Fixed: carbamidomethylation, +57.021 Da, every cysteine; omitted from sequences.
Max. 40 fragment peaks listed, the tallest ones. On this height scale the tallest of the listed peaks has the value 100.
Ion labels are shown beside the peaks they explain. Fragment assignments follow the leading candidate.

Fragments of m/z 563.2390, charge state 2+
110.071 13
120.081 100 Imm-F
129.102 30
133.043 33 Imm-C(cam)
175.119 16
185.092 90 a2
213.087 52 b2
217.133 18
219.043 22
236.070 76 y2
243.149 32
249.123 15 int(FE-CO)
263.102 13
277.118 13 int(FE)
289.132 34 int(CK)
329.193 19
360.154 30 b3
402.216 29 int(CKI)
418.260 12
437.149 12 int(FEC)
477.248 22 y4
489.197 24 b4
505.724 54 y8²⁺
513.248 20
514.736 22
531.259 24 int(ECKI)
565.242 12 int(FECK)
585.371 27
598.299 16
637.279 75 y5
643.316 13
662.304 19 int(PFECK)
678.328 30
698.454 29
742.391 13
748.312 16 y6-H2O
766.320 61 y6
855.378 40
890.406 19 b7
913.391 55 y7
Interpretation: DPFECKICG - 0.99
Chemical formula: C47H72N12O16S2
Precursor mass error: +0.3 ppm
Share of listed intensity explained: 69%
Observed mass: 1124.463 Da
Order not fixed by the main ion series: K6-I7, C8-G9

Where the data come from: Experimental condition: run type: standard; material: synthetic tryptic peptide pool. These are HCD spectra acquired on Orbitrap Fusion ETD. Material: synthetic peptides.